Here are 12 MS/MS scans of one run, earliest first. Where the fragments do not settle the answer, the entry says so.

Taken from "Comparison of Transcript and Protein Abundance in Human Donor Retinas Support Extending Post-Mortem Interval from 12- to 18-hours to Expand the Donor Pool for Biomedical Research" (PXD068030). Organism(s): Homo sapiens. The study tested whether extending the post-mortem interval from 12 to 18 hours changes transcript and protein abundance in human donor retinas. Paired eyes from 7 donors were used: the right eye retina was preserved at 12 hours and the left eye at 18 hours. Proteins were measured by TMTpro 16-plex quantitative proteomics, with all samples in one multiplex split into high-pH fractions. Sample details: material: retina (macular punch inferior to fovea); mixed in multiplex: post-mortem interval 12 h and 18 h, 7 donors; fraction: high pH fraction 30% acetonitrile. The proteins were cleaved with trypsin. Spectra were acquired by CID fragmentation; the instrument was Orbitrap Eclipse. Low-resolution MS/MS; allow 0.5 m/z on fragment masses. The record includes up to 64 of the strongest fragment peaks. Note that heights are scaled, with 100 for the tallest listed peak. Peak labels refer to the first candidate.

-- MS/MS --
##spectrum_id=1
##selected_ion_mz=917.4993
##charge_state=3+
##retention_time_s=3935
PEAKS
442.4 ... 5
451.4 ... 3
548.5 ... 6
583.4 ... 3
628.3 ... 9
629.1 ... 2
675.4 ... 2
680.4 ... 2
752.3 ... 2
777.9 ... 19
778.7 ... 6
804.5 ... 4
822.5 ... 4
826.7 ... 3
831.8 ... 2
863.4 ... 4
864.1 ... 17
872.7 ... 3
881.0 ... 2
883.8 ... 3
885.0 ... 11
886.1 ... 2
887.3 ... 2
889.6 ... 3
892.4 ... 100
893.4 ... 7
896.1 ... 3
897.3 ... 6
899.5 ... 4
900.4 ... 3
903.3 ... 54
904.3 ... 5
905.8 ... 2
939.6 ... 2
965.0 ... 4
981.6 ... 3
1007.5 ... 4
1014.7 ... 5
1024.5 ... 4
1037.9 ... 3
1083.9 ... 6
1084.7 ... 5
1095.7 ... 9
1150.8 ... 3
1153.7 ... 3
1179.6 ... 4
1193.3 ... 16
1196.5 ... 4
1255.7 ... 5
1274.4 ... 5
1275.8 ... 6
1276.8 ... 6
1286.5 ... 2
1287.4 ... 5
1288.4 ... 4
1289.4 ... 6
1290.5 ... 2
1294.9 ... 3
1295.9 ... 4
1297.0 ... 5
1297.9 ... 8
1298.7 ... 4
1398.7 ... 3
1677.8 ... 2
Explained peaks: 451.4: y1, 1095.7: y4, 1255.7: y5, 628.3: y5^2, 864.1: y9^2, 965.0: y11^2, 1014.7: y12^2, 822.5: b4, 1024.5: b6, 1196.5: b8, 1150.8: b14^2, 981.6: y3-NH3, 804.5: b4-H2O, 892.4: b5-NH3, 1007.5: b6-NH3, 777.9: y7^2 or y14^3, 893.4: b5-NH3 13C
Potential peptides:
* [+304.2071]-N[+0.9840]FRVSDGDWIC[+57.0215]PDK[+304.2071]K[+304.2071] - 0.50
* [+304.2071]-NFR[+0.9840]VSDGDWIC[+57.0215]PDK[+304.2071]K[+304.2071] - 0.40
The fragments leave the site open.
Source protein: Zinc finger Ran-binding domain-containing protein 2 (ZRANB2, O95218)
Protein's organism: Homo sapiens
Measured neutral mass: 2749.476 Da

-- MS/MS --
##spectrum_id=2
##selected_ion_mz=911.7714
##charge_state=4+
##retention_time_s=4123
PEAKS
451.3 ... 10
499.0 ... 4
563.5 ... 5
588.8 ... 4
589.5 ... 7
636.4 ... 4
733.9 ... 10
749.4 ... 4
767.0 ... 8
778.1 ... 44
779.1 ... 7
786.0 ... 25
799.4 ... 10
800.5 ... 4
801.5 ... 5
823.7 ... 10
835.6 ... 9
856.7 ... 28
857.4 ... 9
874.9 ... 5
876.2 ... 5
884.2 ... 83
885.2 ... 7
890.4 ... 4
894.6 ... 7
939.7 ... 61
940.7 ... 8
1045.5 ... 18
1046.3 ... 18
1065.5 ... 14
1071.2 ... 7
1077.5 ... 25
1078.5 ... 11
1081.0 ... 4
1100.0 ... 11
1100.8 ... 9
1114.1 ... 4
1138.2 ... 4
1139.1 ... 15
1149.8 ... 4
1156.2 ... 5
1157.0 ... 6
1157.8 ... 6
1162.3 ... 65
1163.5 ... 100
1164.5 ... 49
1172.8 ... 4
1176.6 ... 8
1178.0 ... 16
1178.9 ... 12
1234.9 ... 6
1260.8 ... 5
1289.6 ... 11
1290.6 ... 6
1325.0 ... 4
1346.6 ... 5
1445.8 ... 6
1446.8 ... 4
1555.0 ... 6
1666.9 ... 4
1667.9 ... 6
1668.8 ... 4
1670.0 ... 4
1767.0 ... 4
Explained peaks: 451.3: y1, 499.0: y3^2, 563.5: y4^2, 1555.0: y8, 778.1: y8^2, 835.6: y9^2, 1767.0: y10, 884.2: y10^2, 1100.0: y11^2, 733.9: y11^3, 1149.8: y12^2, 767.0: y12^3, 1178.0: y13^2, 786.0: y13^3, 1234.9: y14^2, 823.7: y14^3, 856.7: y15^3, 636.4: b3, 799.4: b4, 1077.5: b6, 1176.6: b7, 1289.6: b8, 1346.6: b9, 1445.8: b10, 939.7: b11^2, 1045.5: b13^2, 1081.0: b14^2, 1325.0: b18^2, 800.5: b4 13C, 1078.5: b6 13C, 1290.6: b8 13C, 1446.8: b10 13C
Potential peptides:
* [+304.2071]-ETTYYDVLGVK[+304.2071]PN[+0.9840]ATQEELK[+304.2071]K[+304.2071] - 0.98
Theoretical neutral mass: 3643.0503 Da
Precursor mass error: +1.7 ppm
Explained intensity: 53%
Source protein: DnaJ homolog subfamily A member 1 (DNAJA1, P31689)
Protein's organism: Homo sapiens
Measured neutral mass: 3643.056 Da

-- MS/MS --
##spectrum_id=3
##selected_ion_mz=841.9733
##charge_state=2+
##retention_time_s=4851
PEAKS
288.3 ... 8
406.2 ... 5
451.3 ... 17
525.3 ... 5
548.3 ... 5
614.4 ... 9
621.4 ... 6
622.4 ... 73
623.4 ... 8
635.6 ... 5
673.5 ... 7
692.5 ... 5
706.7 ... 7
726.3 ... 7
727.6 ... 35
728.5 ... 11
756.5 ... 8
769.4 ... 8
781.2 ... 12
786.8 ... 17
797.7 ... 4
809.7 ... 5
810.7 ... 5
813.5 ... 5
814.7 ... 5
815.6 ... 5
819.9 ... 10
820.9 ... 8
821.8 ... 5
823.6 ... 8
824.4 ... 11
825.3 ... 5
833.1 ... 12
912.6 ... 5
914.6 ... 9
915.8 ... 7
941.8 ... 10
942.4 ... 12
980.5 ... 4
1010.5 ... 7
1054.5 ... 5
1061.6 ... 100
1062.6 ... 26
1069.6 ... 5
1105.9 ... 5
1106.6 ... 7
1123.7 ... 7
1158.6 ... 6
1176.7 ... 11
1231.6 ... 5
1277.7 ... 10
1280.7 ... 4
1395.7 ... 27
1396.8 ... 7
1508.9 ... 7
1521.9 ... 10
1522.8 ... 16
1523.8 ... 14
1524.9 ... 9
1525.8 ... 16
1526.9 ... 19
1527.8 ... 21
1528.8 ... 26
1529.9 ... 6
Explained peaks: 288.3: y2, 673.5: y6, 914.6: y9, 1061.6: y10, 1176.7: y11, 1277.7: y12, 406.2: b1, 622.4: b3, 769.4: b4, 1010.5: b7, 1123.7: b8, 1395.7: b11, 1508.9: b12, 1158.6: y11-H2O, 1106.6: b8-NH3, 833.1: prec-H2O^2, 623.4: b3 13C, 1062.6: y10 13C, 1396.8: b11 13C
Potential peptides:
* [+304.2071]-TTN[+0.9840]FAGILSQGLR - 0.98
Theoretical neutral mass: 1681.9324 Da
Precursor mass error: -0.2 ppm
Explained intensity: 45%
Source protein: Poly [ADP-ribose] polymerase 1 (PARP1, P09874)
Protein's organism: Homo sapiens
Measured neutral mass: 1681.932 Da

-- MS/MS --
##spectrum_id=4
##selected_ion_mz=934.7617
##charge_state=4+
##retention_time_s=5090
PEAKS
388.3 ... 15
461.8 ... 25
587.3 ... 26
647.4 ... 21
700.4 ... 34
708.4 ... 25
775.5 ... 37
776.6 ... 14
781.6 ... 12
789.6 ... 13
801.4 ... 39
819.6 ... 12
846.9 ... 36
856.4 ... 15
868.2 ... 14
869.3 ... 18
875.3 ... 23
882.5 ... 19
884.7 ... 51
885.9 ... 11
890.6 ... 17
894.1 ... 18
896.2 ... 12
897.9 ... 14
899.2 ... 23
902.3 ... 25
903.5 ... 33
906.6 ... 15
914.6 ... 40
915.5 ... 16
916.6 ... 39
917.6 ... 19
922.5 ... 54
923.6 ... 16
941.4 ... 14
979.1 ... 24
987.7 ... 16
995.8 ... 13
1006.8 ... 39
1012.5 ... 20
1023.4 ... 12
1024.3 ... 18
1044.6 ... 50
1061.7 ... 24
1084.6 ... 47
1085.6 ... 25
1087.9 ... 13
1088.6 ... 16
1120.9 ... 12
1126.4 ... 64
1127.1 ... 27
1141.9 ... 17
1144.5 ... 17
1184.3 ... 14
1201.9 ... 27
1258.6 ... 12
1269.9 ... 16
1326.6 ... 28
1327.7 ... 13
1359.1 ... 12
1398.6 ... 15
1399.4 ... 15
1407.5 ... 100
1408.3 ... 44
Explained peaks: 587.3: y5, 700.4: y6, 801.4: y7, 914.6: y8, 1084.6: y10, 1023.4: y16^2, 1087.9: y17^2, 1144.5: y18^2, 1201.9: y19^2, 1407.5: y24^2, 987.7: y25^3, 647.4: b3, 775.5: b4, 922.5: b5, 1061.7: b14^2, 1126.4: b15^2, 1269.9: b18^2, 776.6: b4 13C, 915.5: y8 13C, 923.6: b5 13C, 1085.6: y10 13C
Potential peptides:
* [+304.2071]-TLQQFPGGSIDLQK[+304.2071]EDN[+0.9840]GIGILTLNNPSR selected as M+1 - 0.85
Theoretical neutral mass: 3734.0136 Da
Explained intensity: 42%
Source protein: Ethylmalonyl-CoA decarboxylase (ECHDC1, Q9NTX5)
Protein's organism: Homo sapiens
Measured neutral mass: 3735.018 Da (M+1 peak)

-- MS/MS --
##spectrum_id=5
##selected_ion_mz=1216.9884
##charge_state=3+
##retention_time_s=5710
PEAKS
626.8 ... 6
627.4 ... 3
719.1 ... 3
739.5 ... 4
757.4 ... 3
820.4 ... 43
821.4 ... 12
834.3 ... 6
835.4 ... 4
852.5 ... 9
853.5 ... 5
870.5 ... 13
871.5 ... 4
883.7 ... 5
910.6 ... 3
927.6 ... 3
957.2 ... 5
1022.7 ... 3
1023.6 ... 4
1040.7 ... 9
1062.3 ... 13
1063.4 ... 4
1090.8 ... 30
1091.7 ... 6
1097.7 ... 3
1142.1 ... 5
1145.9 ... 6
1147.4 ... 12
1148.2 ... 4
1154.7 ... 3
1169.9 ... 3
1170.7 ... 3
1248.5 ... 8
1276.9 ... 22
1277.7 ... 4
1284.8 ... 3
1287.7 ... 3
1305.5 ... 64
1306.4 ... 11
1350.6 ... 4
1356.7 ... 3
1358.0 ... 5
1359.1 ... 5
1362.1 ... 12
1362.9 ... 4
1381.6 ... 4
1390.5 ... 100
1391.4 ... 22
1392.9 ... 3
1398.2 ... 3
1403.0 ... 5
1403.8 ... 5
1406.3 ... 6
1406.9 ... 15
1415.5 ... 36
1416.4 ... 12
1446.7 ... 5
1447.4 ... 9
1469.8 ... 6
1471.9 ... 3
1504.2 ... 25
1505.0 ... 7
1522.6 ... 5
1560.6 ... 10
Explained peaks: 820.4: y8, 1062.3: y17^2, 1090.8: y18^2, 1147.4: y19^2, 1248.5: y21^2, 1276.9: y22^2, 1305.5: y23^2, 1362.1: y24^2, 1390.5: y25^2, 1504.2: y27^2, 1560.6: y28^2, 757.4: b7, 870.5: b8, 927.6: b9, 1040.7: b10, 1097.7: b11, 1154.7: b12, 1356.7: b14, 1469.8: b15, 1415.5: b25^2, 739.5: b7-H2O, 852.5: b8-H2O, 910.6: b9-NH3, 1022.7: b10-H2O, 1023.6: b10-NH3, 821.4: y8 13C, 871.5: b8 13C
Potential peptides:
* TITDVINIGIGGSDLGPLM[+15.9949]VTEALK[+304.2071]PYSSGGPR - 0.98
Theoretical neutral mass: 3647.9405 Da
Precursor mass error: +0.8 ppm
Explained intensity: 68%
Source protein: Glucose-6-phosphate isomerase (GPI, P06744)
Protein's organism: Homo sapiens
Measured neutral mass: 3647.943 Da

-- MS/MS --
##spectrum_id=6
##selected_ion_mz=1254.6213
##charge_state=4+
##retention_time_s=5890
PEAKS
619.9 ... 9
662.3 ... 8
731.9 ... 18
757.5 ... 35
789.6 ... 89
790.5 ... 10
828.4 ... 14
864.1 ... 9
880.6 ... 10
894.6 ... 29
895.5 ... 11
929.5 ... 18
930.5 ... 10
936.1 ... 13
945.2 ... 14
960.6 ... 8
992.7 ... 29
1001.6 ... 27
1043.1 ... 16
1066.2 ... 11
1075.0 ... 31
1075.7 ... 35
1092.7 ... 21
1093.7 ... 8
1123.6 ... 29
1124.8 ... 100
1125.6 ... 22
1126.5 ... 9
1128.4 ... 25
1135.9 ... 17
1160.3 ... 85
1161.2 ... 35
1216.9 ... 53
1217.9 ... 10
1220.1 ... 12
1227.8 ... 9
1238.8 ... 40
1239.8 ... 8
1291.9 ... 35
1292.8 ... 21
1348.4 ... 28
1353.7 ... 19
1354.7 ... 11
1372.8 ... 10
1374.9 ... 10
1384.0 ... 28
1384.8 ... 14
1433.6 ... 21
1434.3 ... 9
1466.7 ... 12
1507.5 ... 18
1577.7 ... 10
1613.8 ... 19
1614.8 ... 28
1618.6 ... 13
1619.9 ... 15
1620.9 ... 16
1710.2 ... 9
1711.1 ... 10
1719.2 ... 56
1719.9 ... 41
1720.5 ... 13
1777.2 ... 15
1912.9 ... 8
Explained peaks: 828.4: y6, 929.5: y7, 1123.6: y9, 1238.8: y10, 619.9: y10^2, 1353.7: y11, 1466.7: y12, 1613.8: y13, 864.1: y14^2, 1912.9: y16, 1135.9: y20^2, 757.5: y20^3, 1291.9: y23^2, 1348.4: y24^2, 1384.0: y25^2, 1433.6: y26^2, 1719.2: y31^2, 731.9: b7^2, 1577.7: b8, 789.6: b8^2, 894.6: b10^2, 945.2: b11^2, 1001.6: b12^2, 1075.0: b13^2, 1124.8: b14^2, 1160.3: b15^2, 1216.9: b16^2, 1372.8: b19^2, 1374.9: y25-H2O^2, 930.5: y7 13C, 1239.8: y10 13C, 1354.7: y11 13C
Potential peptides:
* [+304.2071]-SSEC[+57.0215]M[+15.9949]K[+304.2071]DDPITLFVALSPQGTAQGELFLDDGHTFNYQTR selected as M+2 - 0.90
* [+304.2071]-SSEC[+57.0215]M[+15.9949]K[+304.2071]DDPITLFVALSPQGTAQ[+0.9840]GELFLDDGHTFNYQTR selected as M+1 - 0.05
A deamidated peptide is hard to tell from a heavier isotope of the unmodified one.
Theoretical neutral mass: 5012.4458 Da
Explained intensity: 63%
Source protein: Neutral alpha-glucosidase AB (GANAB, Q14697)
Protein's organism: Homo sapiens
Measured neutral mass: 5014.456 Da (M+2 peak)

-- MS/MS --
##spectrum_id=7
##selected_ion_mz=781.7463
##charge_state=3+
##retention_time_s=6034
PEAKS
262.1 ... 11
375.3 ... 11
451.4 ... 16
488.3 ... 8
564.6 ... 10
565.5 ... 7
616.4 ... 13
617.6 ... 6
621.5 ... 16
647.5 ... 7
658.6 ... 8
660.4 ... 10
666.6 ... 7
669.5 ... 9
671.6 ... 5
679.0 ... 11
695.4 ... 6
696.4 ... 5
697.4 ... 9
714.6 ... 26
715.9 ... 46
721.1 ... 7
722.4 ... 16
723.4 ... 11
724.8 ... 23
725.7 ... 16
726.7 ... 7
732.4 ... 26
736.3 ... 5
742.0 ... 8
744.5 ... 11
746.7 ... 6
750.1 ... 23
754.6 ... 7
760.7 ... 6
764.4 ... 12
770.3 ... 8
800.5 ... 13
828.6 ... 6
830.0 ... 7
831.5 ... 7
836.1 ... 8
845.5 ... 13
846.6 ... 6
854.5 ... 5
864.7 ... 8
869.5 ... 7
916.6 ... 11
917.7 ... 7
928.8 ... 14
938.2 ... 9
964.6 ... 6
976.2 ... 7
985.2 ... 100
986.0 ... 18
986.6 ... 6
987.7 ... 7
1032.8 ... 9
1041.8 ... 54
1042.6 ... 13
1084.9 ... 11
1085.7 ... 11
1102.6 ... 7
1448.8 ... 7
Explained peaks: 262.1: y2, 375.3: y3, 488.3: y4, 616.4: y5, 744.5: y6, 845.5: y7, 916.6: y8, 987.7: y9, 1102.6: y10, 722.4: b4, 869.5: b5, 621.5: b9^2, 679.0: b10^2, 714.6: b11^2, 750.1: b12^2, 800.5: b13^2, 864.7: b14^2, 928.8: b15^2, 985.2: b16^2, 1041.8: b17^2, 1084.9: b18^2, 1032.8: b17-H2O^2, 617.6: y5 13C, 846.6: y7 13C, 917.7: y8 13C
Potential peptides:
* [+304.2071]-AFAQFGSDLDAATQQLLSR - 0.90
Theoretical neutral mass: 2342.2191 Da
Precursor mass error: -0.9 ppm
Explained intensity: 51%
Source protein: ATP synthase F(1) complex subunit alpha, mitochondrial (ATP5F1A, P25705)
Protein's organism: Homo sapiens
Measured neutral mass: 2342.217 Da
Specificity: one end was not made by the enzyme

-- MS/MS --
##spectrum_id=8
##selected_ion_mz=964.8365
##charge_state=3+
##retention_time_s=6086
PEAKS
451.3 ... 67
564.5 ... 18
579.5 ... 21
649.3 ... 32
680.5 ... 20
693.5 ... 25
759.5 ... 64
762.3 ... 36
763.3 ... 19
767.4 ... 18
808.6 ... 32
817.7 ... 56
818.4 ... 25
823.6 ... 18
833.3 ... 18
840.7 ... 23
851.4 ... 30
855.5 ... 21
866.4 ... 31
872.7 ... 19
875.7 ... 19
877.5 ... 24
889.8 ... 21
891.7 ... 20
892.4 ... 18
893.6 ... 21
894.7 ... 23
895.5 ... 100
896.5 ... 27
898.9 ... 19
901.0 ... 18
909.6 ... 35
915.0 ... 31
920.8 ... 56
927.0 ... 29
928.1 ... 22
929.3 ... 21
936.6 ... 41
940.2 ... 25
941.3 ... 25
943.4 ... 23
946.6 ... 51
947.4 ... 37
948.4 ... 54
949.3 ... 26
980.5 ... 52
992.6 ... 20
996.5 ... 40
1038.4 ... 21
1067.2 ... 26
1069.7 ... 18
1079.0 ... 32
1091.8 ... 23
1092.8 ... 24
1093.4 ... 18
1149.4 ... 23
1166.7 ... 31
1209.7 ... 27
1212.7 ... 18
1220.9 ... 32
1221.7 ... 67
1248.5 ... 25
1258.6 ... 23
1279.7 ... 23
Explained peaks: 451.3: y1, 579.5: y2, 693.5: y3, 808.6: y4, 909.6: y5, 996.5: y6, 1258.6: y8, 893.6: y13^2, 767.4: b4, 895.5: b5, 1220.9: b8, 875.7: b13^2, 1221.7: b19^2, 877.5: b5-H2O, 759.5: b11-H2O^2, 940.2: b14-H2O^2, 1091.8: b17-H2O^2, 1212.7: b19-H2O^2, 992.6: b6 or b15^2, 896.5: b5 13C
Potential peptides:
* [+304.2071]-AMFLQPDLDSLVDFSTN[+0.9840]NQK[+304.2071] - 0.80
* [+304.2071]-AMFLQPDLDSLVDFSTNN[+0.9840]QK[+304.2071] - 0.15
The fragments leave the site open.
Source protein: Myb-binding protein 1A (MYBBP1A, Q9BQG0)
Protein's organism: Homo sapiens
Measured neutral mass: 2891.488 Da

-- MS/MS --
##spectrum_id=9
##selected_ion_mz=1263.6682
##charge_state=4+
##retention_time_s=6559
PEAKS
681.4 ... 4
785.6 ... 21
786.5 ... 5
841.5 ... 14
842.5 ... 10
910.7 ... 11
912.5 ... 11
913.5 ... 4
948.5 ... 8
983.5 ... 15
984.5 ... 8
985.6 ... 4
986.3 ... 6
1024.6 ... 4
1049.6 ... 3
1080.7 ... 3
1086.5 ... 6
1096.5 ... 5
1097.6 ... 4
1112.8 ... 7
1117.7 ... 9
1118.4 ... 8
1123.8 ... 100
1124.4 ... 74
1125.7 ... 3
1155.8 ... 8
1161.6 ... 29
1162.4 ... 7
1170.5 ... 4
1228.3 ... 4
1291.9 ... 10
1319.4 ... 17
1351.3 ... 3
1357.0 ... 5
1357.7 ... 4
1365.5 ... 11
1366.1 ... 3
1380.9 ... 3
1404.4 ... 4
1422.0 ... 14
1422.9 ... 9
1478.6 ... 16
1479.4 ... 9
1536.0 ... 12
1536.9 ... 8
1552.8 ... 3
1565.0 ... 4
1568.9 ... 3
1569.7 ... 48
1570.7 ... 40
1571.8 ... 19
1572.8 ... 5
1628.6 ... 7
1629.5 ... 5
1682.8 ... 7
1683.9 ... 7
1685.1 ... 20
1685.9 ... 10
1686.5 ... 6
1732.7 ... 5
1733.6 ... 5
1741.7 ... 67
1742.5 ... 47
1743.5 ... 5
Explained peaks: 681.4: y3, 841.5: y4, 912.5: y5, 983.5: y6, 1096.5: y7, 1569.7: y11, 785.6: y11^2, 1682.8: y12, 1161.6: y18^2, 1228.3: b17^2, 1291.9: b18^2, 1365.5: b19^2, 1422.0: b20^2, 1478.6: b21^2, 1565.0: b23^2, 1741.7: b26^2, 1552.8: y11-NH3, 842.5: y4 13C, 913.5: y5 13C, 984.5: y6 13C, 1097.6: y7 13C, 1570.7: y11 13C, 1683.9: y12 13C
Potential peptides:
* [+304.2071]-SYPGSQLDILIDQ[+0.9840]GK[+304.2071]DDQFLLDGQLLPDNFIAAC[+57.0215]TEK[+304.2071] - 0.20
* [+304.2071]-SYPGSQLDILIDQGK[+304.2071]DDQFLLDGQLLPDNFIAAC[+57.0215]TEK[+304.2071] selected as M+1 - 0.20
* [+304.2071]-SYPGSQ[+0.9840]LDILIDQGK[+304.2071]DDQFLLDGQLLPDNFIAAC[+57.0215]TEK[+304.2071] - 0.20
* [+304.2071]-SYPGSQLDILIDQGK[+304.2071]DDQFLLDGQLLPDN[+0.9840]FIAAC[+57.0215]TEK[+304.2071] - 0.15
Measured neutral mass: 5050.644 Da

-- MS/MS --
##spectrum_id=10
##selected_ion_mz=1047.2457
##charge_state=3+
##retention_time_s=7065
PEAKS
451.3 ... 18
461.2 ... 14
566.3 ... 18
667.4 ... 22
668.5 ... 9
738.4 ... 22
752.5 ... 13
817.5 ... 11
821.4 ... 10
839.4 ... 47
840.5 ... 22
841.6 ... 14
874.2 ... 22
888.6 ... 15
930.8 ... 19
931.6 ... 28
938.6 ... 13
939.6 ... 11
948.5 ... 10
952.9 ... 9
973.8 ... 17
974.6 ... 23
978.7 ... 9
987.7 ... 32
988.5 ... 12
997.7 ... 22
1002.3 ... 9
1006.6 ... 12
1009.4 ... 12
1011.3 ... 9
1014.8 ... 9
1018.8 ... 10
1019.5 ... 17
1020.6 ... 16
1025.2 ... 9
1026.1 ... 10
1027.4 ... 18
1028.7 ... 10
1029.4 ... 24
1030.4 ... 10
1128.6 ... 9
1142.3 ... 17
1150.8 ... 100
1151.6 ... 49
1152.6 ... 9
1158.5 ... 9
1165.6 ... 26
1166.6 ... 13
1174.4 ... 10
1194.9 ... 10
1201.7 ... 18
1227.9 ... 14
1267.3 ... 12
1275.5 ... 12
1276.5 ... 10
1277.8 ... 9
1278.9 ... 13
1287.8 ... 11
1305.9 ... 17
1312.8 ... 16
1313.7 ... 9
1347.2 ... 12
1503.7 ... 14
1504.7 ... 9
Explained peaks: 451.3: y1, 566.3: y2, 667.4: y3, 738.4: y4, 839.4: y5, 938.6: y6, 1165.6: y8, 461.2: b2, 1128.6: b8, 987.7: b16^2, 1150.8: b19^2, 821.4: y5-H2O, 978.7: b16-H2O^2, 668.5: y3 13C, 840.5: y5 13C, 1166.6: y8 13C
Potential peptides:
* [+304.2071]-GVPQIEVTFDIDANGILNVTATDK[+304.2071] selected as M+1 - 0.40
* [+304.2071]-GVPQIEVTFDIDAN[+0.9840]GILNVTATDK[+304.2071] - 0.40
A deamidated peptide is hard to tell from a heavier isotope of the unmodified one.
Measured neutral mass: 3138.715 Da (M+1 peak)

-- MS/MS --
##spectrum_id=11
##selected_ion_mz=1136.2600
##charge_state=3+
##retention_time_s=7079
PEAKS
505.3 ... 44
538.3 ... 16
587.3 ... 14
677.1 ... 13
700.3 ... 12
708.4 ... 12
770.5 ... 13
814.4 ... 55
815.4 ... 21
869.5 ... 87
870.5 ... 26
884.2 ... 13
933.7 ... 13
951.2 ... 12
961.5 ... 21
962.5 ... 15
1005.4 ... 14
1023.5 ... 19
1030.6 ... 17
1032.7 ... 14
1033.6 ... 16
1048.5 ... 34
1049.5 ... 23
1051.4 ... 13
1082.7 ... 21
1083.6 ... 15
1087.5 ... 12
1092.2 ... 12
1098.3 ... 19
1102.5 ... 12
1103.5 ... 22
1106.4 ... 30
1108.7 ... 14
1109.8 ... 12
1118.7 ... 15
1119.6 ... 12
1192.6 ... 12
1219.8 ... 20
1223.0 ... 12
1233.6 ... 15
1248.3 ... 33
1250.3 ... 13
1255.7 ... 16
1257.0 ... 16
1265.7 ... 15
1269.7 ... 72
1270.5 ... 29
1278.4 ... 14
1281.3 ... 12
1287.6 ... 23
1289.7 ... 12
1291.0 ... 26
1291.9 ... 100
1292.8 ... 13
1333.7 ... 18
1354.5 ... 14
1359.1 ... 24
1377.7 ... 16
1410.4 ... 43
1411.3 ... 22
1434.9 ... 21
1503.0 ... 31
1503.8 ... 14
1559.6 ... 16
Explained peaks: 587.3: y5, 700.3: y6, 814.4: y7, 961.5: y8, 1048.5: y9, 1377.7: y12, 1092.2: y20^2, 505.3: b2, 770.5: b5, 869.5: b6, 1023.5: b8, 1223.0: b22^2, 1410.4: b25^2, 1503.0: b27^2, 1102.5: y10-NH3, 1287.6: b23-H2O^2, 815.4: y7 13C, 870.5: b6 13C, 962.5: y8 13C, 1049.5: y9 13C
Potential peptides:
* [+304.2071]-TVPPAVPGVTFLSGGQSEEEASFNLNAINR selected as M+1 - 0.60
* [+304.2071]-TVPPAVPGVTFLSGGQ[+0.9840]SEEEASFNLNAINR - 0.25
A deamidated peptide is hard to tell from a heavier isotope of the unmodified one.
Source protein: Fructose-bisphosphate aldolase C (ALDOC, P09972)
Protein's organism: Homo sapiens
Measured neutral mass: 3405.758 Da (M+1 peak)

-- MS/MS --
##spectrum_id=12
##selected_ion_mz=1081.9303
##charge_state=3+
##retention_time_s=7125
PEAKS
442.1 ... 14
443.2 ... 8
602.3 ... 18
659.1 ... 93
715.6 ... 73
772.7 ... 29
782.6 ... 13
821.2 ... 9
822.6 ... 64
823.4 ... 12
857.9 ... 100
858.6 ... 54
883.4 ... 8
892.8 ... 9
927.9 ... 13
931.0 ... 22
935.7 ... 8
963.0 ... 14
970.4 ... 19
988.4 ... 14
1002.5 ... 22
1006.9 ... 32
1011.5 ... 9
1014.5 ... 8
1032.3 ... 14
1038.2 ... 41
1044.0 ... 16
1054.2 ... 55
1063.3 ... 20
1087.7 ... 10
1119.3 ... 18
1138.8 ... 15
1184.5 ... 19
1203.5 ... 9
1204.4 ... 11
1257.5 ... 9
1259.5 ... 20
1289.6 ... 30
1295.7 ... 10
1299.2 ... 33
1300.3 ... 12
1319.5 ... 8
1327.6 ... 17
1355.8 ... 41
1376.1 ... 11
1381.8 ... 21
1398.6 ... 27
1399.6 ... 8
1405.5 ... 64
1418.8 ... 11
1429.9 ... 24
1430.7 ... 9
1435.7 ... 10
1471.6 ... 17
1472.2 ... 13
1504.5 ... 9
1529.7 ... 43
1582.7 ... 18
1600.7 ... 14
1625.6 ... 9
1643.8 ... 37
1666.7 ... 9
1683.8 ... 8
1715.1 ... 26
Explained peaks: 1119.3: y12, 1319.5: y14, 1529.7: y16, 1600.7: y17, 1203.5: b8, 659.1: b9^2, 1429.9: b10, 715.6: b10^2, 1643.8: b12, 822.6: b12^2, 1715.1: b13, 963.0: b15^2, 1006.9: b16^2, 1063.3: b17^2, 1299.2: b22^2, 1327.6: b23^2, 1355.8: b24^2, 1405.5: b25^2, 1054.2: b17-H2O^2, 1289.6: b22-H2O^2, 1430.7: b10 13C
Potential peptides:
* [+304.2071]-SENVQDLLLLDVAPLSLGLETAGGVMTAL - 0.60
Measured neutral mass: 3242.769 Da